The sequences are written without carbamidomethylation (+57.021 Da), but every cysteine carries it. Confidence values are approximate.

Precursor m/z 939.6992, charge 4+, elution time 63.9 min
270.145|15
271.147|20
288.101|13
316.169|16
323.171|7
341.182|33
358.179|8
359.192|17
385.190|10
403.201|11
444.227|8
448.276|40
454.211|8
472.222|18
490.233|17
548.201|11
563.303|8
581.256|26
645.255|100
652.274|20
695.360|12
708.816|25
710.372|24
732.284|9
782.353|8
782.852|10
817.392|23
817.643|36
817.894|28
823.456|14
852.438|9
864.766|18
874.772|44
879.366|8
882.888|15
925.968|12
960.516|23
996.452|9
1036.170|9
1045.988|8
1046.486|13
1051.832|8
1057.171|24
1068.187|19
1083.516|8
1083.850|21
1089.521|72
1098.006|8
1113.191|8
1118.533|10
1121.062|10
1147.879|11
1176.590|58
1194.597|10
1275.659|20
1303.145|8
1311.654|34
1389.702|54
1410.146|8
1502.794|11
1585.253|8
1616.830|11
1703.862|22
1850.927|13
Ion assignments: 316.169 b3, 385.190 b4-18, 403.201 b4, 448.276 y4, 472.222 b5-18, 490.233 b5, 548.201 internal-PTSM[+15.9949]D, 563.303 y5, 645.255 internal-PPTSM[+15.9949]D, 695.360 y12(2+), 710.372 y6, 823.456 y7, 852.438 y15(2+), 874.772 y22(3+), 925.968 y16(2+), 960.516 y8, 1057.171 y27(3+), 1089.521 y28(3+), 1118.533 y29(3+), 1121.062 y19(2+), 1176.590 y10, 1194.597 y20(2+), 1275.659 y11, 1303.145 y22-17(2+), 1311.654 y22(2+), 1389.702 y12, 1502.794 y13, 1585.253 y27(2+), 1616.830 y14, 1703.862 y15, 1850.927 y16
Proposed sequence: LAMSSPPTSM[+15.9949]DPHFYNLFSNINVSEHIFDSLTK (confidence 99%)
PTMs: oxidation on M10 | Explained intensity: 60% | Cleavages seen: 19 of 32 | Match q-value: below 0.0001 | Protein: ABC transporter substrate-binding protein (H16_A3298, Q0K6J9) | Species: Cupriavidus necator | Measured neutral mass: 3754.768 Da | Stretches of unproven order: L1-M3, P7-D11, P12-H13, Y15-L17, S24-E25, S30-K33

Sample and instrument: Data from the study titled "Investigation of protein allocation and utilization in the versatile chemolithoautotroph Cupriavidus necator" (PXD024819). The sample was prepared from Cupriavidus necator H16. The protein sample was treated with trypsin for digestion. Fragmentation was carried out by HCD, with Q Exactive HF as the instrument.